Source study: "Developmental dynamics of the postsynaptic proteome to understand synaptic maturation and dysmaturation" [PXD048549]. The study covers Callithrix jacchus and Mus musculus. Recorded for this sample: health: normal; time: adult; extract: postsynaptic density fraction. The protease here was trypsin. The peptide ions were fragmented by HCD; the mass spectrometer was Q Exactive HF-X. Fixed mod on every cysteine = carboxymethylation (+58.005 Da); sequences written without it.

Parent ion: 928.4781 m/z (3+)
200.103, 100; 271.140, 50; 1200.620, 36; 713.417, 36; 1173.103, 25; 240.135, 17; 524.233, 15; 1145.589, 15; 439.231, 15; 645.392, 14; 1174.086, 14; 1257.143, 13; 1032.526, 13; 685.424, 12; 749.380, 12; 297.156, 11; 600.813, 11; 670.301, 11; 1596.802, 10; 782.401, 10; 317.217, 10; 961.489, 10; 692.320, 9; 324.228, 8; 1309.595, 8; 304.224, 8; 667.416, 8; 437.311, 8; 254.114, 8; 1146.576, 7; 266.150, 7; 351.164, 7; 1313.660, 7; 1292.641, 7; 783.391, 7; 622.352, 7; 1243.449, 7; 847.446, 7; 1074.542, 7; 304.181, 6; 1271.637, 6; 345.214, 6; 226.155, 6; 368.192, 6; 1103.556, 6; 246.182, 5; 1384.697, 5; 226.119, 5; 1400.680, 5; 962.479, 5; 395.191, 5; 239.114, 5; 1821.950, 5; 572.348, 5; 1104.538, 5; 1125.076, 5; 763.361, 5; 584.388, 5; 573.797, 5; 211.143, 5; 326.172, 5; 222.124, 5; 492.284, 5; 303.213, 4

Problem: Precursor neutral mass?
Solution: From (m/z − 1.00728) × 3 we get 2782.412 Da.

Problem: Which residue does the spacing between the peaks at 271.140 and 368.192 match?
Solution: A gap of 97.052 fits proline (P), residue mass 97.053.

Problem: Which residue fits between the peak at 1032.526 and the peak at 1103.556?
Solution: The separation is 71.030, consistent with alanine (A) at residue mass 71.037.

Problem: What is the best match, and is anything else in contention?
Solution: AQAPAPPAEEPKPVEAPAANSDQTVAVK (99%)

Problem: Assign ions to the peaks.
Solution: b2 = 200.103, int. PK = 226.155, int. APA = 240.135, y2 = 246.182, b3-NH3 = 254.114, int. PAP = 266.150, b3 = 271.140, int. QAP = 297.156, y3 = 317.217, int. PVE = 326.172, b4-NH3 = 351.164, b4 = 368.192, int. PPAE = 395.191, b5 = 439.231, int. PPAEE = 524.233, y12^2+ = 600.813, int. PKPVEA = 622.352, y6 = 645.392, b16-H2O^2+ = 783.391, y8 = 847.446, y9 = 961.489, y10 = 1032.526, y11 = 1103.556, y23^2+ = 1173.103, y12 = 1200.620, y25^2+ = 1257.143, y13 = 1271.637, y26^2+ = 1292.641, y14 = 1400.680, y16 = 1596.802, y18 = 1821.950

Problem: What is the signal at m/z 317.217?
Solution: The ion observed at m/z 317.217 is y3. It represents the last 3 residues (AVK), charge 1+.

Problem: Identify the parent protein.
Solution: Brain acid soluble protein 1 (BASP1, U3DDQ2, Callithrix jacchus), residues 201 to 228.

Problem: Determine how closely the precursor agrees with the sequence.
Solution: theoretical_mz=928.4785; error=-0.5 ppm.